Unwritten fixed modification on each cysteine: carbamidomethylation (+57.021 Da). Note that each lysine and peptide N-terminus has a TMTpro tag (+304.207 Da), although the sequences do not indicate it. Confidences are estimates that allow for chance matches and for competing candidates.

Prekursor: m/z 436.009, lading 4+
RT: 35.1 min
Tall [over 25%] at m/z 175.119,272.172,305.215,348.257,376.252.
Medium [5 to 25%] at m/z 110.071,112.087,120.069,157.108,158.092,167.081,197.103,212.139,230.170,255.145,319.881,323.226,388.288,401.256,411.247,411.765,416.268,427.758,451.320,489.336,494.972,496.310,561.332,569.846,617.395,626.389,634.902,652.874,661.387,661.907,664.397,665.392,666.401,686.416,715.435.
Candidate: ALQS[Phospho]PKRPR [99%]
Modified residues: phosphorylation on S4; Elemental formula: C61[13C]14H132N19[15N]4O21P; Calculated monoisotopic mass: 1740.0057 Da; Explained intensity: 56%; Cleavages seen: 6 of 8; From protein: General transcription factor II-I (GTF2I, P78347); Position in protein: 665-673
Peaks accounted for: 112.087 is R-NH3 immonium, 157.108 is y1-H2O, 158.092 is y1-NH3, 175.119 is y1, 255.145 is y2-NH3, 272.172 is y2, 305.215 is cleaved tag, 319.881 is y5+++, 348.257 is a1, 376.252 is b1, 411.247 is y3-NH3, 489.336 is b2, 617.395 is b3, 686.416 is b4-H3PO4

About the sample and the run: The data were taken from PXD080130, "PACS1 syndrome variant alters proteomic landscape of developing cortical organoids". In terms of species, the sample is from Homo sapiens. Sample details: material: cortical organoids. Protein cleavage by trypsin. Setup: Orbitrap Fusion Lumos, HCD.